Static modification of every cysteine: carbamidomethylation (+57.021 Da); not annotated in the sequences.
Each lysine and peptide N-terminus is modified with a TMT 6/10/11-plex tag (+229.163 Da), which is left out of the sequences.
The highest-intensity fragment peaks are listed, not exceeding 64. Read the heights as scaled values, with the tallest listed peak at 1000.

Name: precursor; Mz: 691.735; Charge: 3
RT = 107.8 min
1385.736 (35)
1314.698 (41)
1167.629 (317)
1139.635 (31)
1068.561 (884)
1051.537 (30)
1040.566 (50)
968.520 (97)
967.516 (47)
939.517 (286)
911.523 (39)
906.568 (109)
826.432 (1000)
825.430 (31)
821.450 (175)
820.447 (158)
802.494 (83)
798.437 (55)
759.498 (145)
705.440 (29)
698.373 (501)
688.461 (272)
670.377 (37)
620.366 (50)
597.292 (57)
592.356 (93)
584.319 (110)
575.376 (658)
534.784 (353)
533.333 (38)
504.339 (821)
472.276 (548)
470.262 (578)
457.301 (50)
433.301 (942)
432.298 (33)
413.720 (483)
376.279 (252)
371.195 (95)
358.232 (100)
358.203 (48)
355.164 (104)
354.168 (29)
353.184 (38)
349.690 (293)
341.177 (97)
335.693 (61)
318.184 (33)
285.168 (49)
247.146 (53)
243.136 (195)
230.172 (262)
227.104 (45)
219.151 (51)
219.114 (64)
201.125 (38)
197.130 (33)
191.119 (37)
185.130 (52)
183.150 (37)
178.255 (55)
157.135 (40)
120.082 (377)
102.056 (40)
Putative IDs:
1. QNPEQLEVFALAAGK (confident)
Mods: only the fixed ones; Elemental formula: C88[13C]8H155N21[15N]2O27; Monoisotopic mass: 2072.1672 Da; Matched intensity: 78%; Cleavages seen: 13 of 14; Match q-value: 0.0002
Assigned peaks:
m/z 102.06: Imm-E
m/z 120.08: Imm-F
m/z 157.14: internal-AL-CO
m/z 185.13: internal-AL
m/z 191.12: internal-FA-CO
m/z 219.11: internal-FA
m/z 219.15: internal-VF-CO
m/z 227.10: internal-PE
m/z 230.17: whole tag
m/z 243.14: internal-LE
m/z 247.15: internal-VF
m/z 318.18: internal-VFA
m/z 353.18: internal-EQL-H2O
m/z 355.16: internal-PEQ
m/z 358.23: b1
m/z 371.20: internal-EQL
m/z 376.28: y1
m/z 433.30: y2
m/z 470.26: internal-QLEV
m/z 472.28: b2
m/z 504.34: y3
m/z 575.38: y4
m/z 597.29: internal-PEQLE
m/z 670.38: a4
m/z 688.46: y5
m/z 698.37: b4
m/z 759.50: y6
m/z 798.44: a5
m/z 826.43: b5
m/z 906.57: y7
m/z 911.52: a6
m/z 939.52: b6
m/z 1040.57: a7
m/z 1051.54: b7-NH3
m/z 1068.56: b7
m/z 1139.64: a8
m/z 1167.63: b8
m/z 1314.70: b9
m/z 1385.74: b10

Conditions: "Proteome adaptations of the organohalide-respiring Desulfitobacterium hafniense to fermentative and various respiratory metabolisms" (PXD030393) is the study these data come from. This sample is of Desulfitobacterium hafniense DCB-2 origin. Sample conditions: strain: DCB-2; material: cells; extract: OFF-Gel peptide fraction; fraction: 02. The proteins had been digested by trypsin. Mass spectrometer: Orbitrap Fusion Lumos. Fragmentation method: HCD.